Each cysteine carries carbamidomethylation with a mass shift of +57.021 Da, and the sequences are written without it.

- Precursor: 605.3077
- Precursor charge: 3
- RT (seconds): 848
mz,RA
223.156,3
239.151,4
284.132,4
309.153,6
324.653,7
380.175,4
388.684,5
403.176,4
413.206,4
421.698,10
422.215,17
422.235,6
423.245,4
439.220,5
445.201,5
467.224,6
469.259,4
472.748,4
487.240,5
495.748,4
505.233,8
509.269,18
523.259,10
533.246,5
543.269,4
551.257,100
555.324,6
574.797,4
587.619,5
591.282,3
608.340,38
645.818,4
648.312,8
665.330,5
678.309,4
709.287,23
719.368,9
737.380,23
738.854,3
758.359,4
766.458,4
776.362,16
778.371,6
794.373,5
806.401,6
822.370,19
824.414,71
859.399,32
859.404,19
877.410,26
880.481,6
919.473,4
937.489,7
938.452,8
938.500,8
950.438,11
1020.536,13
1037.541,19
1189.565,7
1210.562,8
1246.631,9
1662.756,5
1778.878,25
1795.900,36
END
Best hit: HLGNEPQTLSEVSFQK - 0.99
Calculated mass: 1812.9006 Da
Mass error: +0.4 ppm
Backbone bonds with an ion: 10 of 15
Species: Saccharomyces cerevisiae
Measured neutral mass: 1812.901 Da
Peak annotations:
ion	m/z
a2	223.156
b6^2+	324.653
b7-NH3^2+	380.175
b7^2+	388.684
b4	422.215
y3	422.235
b8^2+	439.220
y8^2+	469.259
b9-NH3^2+	487.240
b9^2+	495.748
y4	509.269
a5	523.259
b5-H2O	533.246
b5	551.257
y10-H2O^2+	574.797
y5	608.340
b6	648.312
y6-H2O	719.368
y6	737.380
b7-H2O	758.359
b7	776.362
y7-H2O	806.401
y7	824.414
b8-H2O	859.404
b8	877.410
y8-H2O	919.473
y8	937.489
y9-H2O	1020.536
b11-NH3	1189.565
y11-NH3	1246.631

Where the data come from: Biological source: Saccharomyces cerevisiae. Sample conditions: strain: BY4741; material: isolated vacuoles; genotype: wild type; time: stationary phase. The protease used was trypsin. Acquisition instrument: timsTOF Pro.